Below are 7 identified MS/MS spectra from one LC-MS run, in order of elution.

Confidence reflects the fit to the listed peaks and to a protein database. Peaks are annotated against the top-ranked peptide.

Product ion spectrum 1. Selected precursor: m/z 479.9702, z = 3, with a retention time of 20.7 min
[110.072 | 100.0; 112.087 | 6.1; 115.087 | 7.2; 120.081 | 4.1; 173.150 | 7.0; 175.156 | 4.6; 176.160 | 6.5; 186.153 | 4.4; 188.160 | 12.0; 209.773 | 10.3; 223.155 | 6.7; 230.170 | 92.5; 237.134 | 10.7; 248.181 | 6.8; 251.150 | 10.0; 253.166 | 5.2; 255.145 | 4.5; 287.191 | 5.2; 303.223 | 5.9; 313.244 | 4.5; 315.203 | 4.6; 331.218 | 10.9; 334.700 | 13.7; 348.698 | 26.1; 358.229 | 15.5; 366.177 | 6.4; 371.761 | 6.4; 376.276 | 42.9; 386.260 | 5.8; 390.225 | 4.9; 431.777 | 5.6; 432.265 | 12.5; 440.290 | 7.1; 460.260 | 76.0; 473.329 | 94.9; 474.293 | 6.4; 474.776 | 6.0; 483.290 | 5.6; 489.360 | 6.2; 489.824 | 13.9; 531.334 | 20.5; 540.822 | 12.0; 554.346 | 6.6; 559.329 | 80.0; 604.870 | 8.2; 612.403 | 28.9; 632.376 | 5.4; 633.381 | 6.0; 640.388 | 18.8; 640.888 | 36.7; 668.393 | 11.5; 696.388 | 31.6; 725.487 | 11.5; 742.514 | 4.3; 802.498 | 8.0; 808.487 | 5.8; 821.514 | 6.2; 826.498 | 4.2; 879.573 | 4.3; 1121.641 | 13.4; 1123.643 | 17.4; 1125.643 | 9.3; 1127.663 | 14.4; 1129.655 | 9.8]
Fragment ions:
m/z 376.276: y_1
m/z 473.329: y_2
m/z 742.514: y_4
m/z 371.761: y_4(2+)
m/z 879.573: y_5
m/z 440.290: y_5(2+)
m/z 489.824: y_6(2+)
m/z 554.346: y_7(2+)
m/z 331.218: b_1
m/z 460.260: b_2
m/z 559.329: b_3
m/z 696.388: b_4
m/z 348.698: b_4(2+)
m/z 483.290: b_6(2+)
m/z 612.403: y_3-NH3
m/z 725.487: y_4-NH3
m/z 431.777: y_5-NH3(2+)
m/z 474.776: b_6-NH3(2+)
m/z 303.223: a_1
m/z 432.265: a_2
m/z 531.334: a_3
m/z 668.393: a_4
m/z 474.293: precursor-NH3(3+)
m/z 223.155: int(HI-CO)
m/z 237.134: int(VH)
m/z 251.150: int(HI)
m/z 366.177: int(EVH)
m/z 110.072: imm H
m/z 112.087: imm R-NH3
m/z 230.170: cleaved tag
Interpretation: (+229.16)-TEVHIRPK(+229.16) - secure, 99%
Bonds covered: 6 of 7

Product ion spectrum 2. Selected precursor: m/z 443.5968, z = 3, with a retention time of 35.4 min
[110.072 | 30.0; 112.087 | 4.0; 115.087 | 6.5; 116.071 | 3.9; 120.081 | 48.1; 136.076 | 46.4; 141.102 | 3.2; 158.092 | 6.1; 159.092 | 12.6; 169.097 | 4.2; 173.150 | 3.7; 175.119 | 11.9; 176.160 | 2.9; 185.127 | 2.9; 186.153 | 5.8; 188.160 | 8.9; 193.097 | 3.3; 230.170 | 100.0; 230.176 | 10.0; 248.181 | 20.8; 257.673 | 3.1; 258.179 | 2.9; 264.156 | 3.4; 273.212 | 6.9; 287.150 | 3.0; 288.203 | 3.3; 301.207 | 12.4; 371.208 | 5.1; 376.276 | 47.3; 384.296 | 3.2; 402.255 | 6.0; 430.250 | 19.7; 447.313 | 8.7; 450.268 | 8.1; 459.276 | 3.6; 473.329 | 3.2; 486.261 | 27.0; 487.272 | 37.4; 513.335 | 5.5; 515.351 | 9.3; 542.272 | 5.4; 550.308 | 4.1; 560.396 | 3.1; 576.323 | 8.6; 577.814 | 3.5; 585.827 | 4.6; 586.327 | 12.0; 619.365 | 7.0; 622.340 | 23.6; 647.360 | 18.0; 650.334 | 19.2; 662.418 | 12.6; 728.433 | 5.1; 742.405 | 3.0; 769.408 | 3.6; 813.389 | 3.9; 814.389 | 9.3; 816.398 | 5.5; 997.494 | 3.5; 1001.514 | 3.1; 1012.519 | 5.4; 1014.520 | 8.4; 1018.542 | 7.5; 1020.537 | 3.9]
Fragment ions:
m/z 376.276: y_1
m/z 450.268: y_5(2+)
m/z 301.207: b_1
m/z 430.250: b_2
m/z 487.272: b_3
m/z 650.334: b_4
m/z 515.351: y_2-NH3
m/z 258.179: y_2-NH3(2+)
m/z 662.418: y_3-NH3
m/z 273.212: a_1
m/z 402.255: a_2
m/z 459.276: a_3
m/z 622.340: a_4
m/z 112.087: imm R-NH3
m/z 120.081: imm F
m/z 136.076: imm Y
m/z 230.170: cleaved tag
Interpretation: (+229.16)-AEGYFRK(+229.16) - probable, 95%
Bonds covered: 5 of 6

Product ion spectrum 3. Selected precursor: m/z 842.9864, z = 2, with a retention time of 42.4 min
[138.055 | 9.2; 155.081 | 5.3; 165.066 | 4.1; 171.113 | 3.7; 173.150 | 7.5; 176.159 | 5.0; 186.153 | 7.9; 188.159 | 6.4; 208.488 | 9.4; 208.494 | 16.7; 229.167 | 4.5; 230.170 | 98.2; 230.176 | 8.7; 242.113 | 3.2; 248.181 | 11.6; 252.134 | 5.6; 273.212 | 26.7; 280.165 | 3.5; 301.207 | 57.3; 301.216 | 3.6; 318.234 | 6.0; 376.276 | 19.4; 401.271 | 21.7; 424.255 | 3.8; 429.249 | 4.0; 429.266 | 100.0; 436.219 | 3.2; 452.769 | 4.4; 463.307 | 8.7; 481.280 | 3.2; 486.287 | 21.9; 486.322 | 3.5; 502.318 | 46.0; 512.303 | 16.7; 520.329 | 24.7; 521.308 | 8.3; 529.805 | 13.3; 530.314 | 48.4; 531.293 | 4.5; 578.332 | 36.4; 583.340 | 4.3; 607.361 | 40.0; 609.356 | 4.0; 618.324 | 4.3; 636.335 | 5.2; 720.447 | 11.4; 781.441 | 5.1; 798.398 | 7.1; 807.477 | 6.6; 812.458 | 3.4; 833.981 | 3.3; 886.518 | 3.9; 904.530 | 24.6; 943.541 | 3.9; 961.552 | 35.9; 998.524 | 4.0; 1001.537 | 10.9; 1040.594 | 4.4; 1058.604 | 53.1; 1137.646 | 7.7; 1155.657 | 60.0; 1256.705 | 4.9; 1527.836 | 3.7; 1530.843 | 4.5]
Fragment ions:
m/z 376.276: y_1
m/z 463.307: y_2
m/z 520.329: y_3
m/z 607.361: y_4
m/z 720.447: y_5
m/z 807.477: y_6
m/z 904.530: y_7
m/z 452.769: y_7(2+)
m/z 961.552: y_8
m/z 481.280: y_8(2+)
m/z 1058.604: y_9
m/z 529.805: y_9(2+)
m/z 1155.657: y_10
m/z 578.332: y_10(2+)
m/z 1256.705: y_11
m/z 301.207: b_1
m/z 429.266: b_2
m/z 530.314: b_3
m/z 781.441: b_6
m/z 886.518: y_7-H2O
m/z 943.541: y_8-H2O
m/z 1040.594: y_9-H2O
m/z 1137.646: y_10-H2O
m/z 512.303: b_3-H2O
m/z 609.356: b_4-H2O
m/z 273.212: a_1
m/z 401.271: a_2
m/z 502.318: a_3
m/z 833.981: precursor-H2O(2+)
m/z 155.081: int(PG)
m/z 242.113: int(GPS)
m/z 252.134: int(PPG)
m/z 436.219: int(PPGPS)
m/z 230.170: cleaved tag
Interpretation: (+229.16)-AQTPPGPSLSGSK(+229.16) - secure, 99%
Bonds covered: 12 of 12

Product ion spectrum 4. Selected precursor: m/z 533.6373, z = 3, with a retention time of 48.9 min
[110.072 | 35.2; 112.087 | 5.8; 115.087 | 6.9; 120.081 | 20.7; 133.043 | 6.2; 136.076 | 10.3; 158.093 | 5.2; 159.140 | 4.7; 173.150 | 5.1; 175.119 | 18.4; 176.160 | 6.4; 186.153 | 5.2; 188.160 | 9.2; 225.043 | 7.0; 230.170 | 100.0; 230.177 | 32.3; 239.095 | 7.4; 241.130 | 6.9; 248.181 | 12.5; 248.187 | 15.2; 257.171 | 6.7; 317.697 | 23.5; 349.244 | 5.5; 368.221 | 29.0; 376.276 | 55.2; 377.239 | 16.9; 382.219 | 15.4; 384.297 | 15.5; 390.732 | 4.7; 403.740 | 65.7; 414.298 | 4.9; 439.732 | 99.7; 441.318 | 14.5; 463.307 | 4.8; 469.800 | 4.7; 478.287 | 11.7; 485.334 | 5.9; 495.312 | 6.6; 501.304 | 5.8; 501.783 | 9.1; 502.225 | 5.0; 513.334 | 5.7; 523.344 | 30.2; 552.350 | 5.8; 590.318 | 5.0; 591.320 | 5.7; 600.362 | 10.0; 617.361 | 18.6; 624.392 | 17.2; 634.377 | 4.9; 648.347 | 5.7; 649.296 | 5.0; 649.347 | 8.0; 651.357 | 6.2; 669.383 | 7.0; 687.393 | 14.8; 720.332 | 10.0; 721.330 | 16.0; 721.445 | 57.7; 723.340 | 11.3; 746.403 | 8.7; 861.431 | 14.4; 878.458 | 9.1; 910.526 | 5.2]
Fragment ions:
m/z 376.276: y_1
m/z 523.344: y_2
m/z 624.392: y_3
m/z 721.445: y_4
m/z 377.239: b_1
m/z 478.287: b_2
m/z 317.697: b_3(2+)
m/z 382.219: b_4(2+)
m/z 878.458: b_5
m/z 439.732: b_5(2+)
m/z 617.361: b_3-NH3
m/z 746.403: b_4-NH3
m/z 861.431: b_5-NH3
m/z 349.244: a_1
m/z 502.225: int(TRED)
m/z 112.087: imm R-NH3
m/z 120.081: imm F
m/z 230.170: cleaved tag
Interpretation: (+229.16)-FTREDPTFK(+229.16) - secure, 99%
Bonds covered: 8 of 8

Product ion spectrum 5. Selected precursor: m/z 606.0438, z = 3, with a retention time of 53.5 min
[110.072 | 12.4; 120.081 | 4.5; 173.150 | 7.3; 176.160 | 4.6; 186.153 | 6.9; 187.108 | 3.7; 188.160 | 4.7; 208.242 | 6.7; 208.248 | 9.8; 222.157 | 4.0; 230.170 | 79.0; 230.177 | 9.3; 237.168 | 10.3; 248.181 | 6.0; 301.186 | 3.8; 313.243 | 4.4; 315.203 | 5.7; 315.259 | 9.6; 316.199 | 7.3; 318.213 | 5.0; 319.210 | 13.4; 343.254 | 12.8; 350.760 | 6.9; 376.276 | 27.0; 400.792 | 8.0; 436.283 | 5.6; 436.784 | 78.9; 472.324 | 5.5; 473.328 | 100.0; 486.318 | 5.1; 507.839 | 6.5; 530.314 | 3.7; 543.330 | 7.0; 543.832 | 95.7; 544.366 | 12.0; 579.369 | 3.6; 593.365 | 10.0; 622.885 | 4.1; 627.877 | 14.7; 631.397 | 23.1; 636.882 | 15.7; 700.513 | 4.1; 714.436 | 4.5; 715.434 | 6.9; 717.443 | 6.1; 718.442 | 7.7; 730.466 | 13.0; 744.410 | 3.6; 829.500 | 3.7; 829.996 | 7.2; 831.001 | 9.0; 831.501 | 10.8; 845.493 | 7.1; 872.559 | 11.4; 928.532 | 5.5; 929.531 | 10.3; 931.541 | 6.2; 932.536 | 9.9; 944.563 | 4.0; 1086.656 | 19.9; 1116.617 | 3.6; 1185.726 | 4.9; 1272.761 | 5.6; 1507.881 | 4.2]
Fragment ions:
m/z 376.276: y_1
m/z 473.328: y_2
m/z 237.168: y_2(2+)
m/z 544.366: y_3
m/z 631.397: y_4
m/z 316.199: y_4(2+)
m/z 730.466: y_5
m/z 845.493: y_6
m/z 944.563: y_7
m/z 1116.617: y_9
m/z 343.254: b_1
m/z 700.513: b_2
m/z 350.760: b_2(2+)
m/z 872.559: b_4
m/z 436.784: b_4(2+)
m/z 486.318: b_5(2+)
m/z 1086.656: b_6
m/z 543.832: b_6(2+)
m/z 1185.726: b_7
m/z 593.365: b_7(2+)
m/z 1272.761: b_8
m/z 636.882: b_8(2+)
m/z 627.877: b_8-H2O(2+)
m/z 315.259: a_1
m/z 187.108: int(VS)
m/z 530.314: int(K(+229.16)GD)
m/z 230.170: cleaved tag
Interpretation: (+229.16)-IK(+229.16)GDVDVSAPK(+229.16) - secure, 99%
Bonds covered: 9 of 10

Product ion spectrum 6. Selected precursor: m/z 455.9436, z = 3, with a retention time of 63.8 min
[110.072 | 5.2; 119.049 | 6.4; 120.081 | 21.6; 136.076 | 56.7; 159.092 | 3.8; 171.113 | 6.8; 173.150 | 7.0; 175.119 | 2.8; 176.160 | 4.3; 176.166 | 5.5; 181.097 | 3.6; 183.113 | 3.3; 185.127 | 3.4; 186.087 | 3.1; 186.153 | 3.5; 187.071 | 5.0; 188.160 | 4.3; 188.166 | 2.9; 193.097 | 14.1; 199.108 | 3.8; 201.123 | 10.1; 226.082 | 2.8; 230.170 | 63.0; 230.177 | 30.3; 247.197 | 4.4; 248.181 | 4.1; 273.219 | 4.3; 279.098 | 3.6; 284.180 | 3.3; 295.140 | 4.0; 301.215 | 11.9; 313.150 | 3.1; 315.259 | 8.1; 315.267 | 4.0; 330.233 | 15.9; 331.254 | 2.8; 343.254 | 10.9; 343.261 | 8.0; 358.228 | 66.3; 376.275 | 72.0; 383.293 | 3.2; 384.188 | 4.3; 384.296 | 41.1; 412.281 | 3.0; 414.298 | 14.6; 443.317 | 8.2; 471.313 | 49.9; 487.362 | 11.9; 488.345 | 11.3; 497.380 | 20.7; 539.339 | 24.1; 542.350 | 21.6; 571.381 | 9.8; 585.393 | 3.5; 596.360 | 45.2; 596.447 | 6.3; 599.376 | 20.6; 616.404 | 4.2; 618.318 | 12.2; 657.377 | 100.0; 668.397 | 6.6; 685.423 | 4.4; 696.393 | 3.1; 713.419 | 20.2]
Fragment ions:
m/z 376.275: y_1
m/z 539.339: y_2
m/z 596.360: y_3
m/z 358.228: b_1
m/z 471.313: b_2
m/z 542.350: b_3
m/z 657.377: b_4
m/z 330.233: a_1
m/z 443.317: a_2
m/z 171.113: int(IG)
m/z 185.127: int(LA)
m/z 187.071: int(AD)
m/z 136.076: imm Y
m/z 230.170: cleaved tag
Interpretation: (+229.16)-QLADIGYK(+229.16) - secure, 99%
Bonds covered: 7 of 7

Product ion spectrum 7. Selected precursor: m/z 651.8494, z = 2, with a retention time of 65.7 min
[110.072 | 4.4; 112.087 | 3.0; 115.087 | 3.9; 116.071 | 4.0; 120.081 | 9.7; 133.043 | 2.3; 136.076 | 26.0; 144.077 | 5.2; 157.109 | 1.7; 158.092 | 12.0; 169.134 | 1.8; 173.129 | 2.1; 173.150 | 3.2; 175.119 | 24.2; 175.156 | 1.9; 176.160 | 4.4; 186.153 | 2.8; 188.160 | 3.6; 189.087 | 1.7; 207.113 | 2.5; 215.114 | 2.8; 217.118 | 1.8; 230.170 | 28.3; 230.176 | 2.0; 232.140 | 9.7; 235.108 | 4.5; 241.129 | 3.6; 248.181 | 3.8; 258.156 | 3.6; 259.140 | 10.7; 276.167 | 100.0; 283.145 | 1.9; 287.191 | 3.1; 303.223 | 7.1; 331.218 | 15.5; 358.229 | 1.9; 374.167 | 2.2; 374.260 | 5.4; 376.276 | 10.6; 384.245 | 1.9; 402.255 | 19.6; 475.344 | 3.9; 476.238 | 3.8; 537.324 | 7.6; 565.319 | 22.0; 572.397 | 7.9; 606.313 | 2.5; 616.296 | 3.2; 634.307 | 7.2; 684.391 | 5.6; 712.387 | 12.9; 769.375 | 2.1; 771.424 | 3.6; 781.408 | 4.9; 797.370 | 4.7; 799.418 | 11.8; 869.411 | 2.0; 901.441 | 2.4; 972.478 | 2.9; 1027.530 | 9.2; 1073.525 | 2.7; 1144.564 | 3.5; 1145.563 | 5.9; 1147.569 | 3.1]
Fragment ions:
m/z 175.119: y_1
m/z 276.167: y_2
m/z 901.441: y_7
m/z 972.478: y_8
m/z 331.218: b_1
m/z 402.255: b_2
m/z 565.319: b_3
m/z 712.387: b_4
m/z 799.418: b_5
m/z 1027.530: b_7
m/z 157.109: y_1-H2O
m/z 158.092: y_1-NH3
m/z 258.156: y_2-H2O
m/z 259.140: y_2-NH3
m/z 374.167: y_3-NH3
m/z 384.245: b_2-H2O
m/z 781.408: b_5-H2O
m/z 303.223: a_1
m/z 374.260: a_2
m/z 537.324: a_3
m/z 684.391: a_4
m/z 771.424: a_5
m/z 207.113: int(AY-CO)
m/z 235.108: int(AY)
m/z 112.087: imm R-NH3
m/z 120.081: imm F
m/z 136.076: imm Y
m/z 230.170: cleaved tag
Interpretation: (+229.16)-TAYFSLDTR - secure, 99%
Bonds covered: 7 of 8

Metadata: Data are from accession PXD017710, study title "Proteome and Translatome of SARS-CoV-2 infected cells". Organism(s): Homo sapiens. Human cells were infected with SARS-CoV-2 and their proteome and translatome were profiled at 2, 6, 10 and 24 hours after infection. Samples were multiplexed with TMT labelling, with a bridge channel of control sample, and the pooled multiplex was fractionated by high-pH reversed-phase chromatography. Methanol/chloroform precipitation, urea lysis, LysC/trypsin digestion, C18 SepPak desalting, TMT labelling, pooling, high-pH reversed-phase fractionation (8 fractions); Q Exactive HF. Sample conditions: run type: fraction series; material: cells; fraction: 5. The proteins underwent trypsin digestion. Instrument and fragmentation method: Q Exactive HF, HCD.